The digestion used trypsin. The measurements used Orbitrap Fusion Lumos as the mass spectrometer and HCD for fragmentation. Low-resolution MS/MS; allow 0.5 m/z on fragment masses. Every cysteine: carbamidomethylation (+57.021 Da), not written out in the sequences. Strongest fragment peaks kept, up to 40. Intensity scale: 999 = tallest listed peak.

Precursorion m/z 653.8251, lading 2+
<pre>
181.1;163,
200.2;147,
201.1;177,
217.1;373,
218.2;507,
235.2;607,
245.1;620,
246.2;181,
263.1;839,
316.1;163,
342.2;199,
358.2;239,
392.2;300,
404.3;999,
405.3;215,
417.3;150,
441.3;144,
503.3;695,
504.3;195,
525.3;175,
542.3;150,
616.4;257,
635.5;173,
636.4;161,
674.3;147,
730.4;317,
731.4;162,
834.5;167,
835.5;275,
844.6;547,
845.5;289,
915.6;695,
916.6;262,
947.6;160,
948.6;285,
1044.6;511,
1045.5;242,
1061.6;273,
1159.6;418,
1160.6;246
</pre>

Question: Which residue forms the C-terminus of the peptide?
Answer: K, lysine.

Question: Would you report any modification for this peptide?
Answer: None.

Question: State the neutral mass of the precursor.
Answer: 1305.636 Da, calculated as (m/z − 1.00728) × 2.

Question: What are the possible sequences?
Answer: FDEANNIVWAK
Estimated probability: 0.99

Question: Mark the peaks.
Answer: [(218.2, "y2"), (404.3, "y3"), (503.3, "y4"), (616.4, "y5"), (730.4, "y6"), (844.6, "y7"), (915.6, "y8"), (1044.6, "y9"), (1159.6, "y10"), (263.1, "b2"), (392.2, "b3"), (200.2, "y2-H2O"), (201.1, "y2-NH3"), (245.1, "b2-H2O"), (674.3, "b6-NH3"), (235.2, "a2"), (405.3, "y3 M+1"), (504.3, "y4 M+1"), (731.4, "y6 M+1"), (845.5, "y7 M+1"), (916.6, "y8 M+1"), (1045.5, "y9 M+1")]

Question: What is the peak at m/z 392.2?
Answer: The ion at m/z 392.2 is b3, corresponding to the first 3 residues (FDE), charge 1+.

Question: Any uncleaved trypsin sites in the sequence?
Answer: The peptide contains none.

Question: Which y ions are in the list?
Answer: y2, y3, y4, y5, y6, y7, y8, y9 and y10.